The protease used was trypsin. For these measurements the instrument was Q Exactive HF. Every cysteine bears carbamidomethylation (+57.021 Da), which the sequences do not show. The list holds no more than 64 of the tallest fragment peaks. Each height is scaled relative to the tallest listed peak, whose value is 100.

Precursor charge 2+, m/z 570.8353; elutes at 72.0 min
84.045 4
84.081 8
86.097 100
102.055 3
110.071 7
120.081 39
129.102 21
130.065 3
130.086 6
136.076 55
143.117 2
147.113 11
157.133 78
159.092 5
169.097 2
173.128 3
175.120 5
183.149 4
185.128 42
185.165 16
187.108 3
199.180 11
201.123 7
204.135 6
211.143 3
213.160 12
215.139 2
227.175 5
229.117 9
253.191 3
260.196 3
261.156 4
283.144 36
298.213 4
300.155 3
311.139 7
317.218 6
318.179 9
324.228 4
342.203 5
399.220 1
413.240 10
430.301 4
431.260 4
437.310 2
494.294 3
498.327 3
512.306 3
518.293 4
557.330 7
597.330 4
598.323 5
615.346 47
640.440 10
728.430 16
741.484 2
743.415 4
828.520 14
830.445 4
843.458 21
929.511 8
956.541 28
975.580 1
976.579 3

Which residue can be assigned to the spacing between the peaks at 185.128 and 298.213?
Spacing 113.085 -> leucine or isoleucine (L/I), residue mass 113.084.

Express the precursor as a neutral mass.
1139.656 Da [(m/z − 1.00728) × 2].

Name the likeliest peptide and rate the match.
AILDLPSLGNK (confidence 0.99)

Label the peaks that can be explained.
imm. K-NH3 at 84.081, imm. L/I at 86.097, y1-H2O at 129.102, y1-NH3 at 130.086, y1 at 147.113, a2 at 157.133, SL-CO internal at 173.128, LP-CO internal at 183.149, b2 at 185.128, IL-CO internal at 199.180, SL internal at 201.123, LP internal at 211.143, IL internal at 227.175, LD internal at 229.117, y2 at 261.156, b3 at 298.213, y3 at 318.179, ILD internal at 342.203, b4 at 413.240, y4 at 431.260, y5 at 518.293, y6-H2O at 597.330, y6-NH3 at 598.323, y6 at 615.346, y7 at 728.430, y8 at 843.458, y9 at 956.541

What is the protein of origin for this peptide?
Phospholipase A-2-activating protein (100122476, A0A7M7G7F3), residues 647 to 657.

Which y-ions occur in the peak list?
y1, y2, y3, y4, y5, y6, y7, y8 and y9.

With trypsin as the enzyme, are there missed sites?
Missed cleavages: none.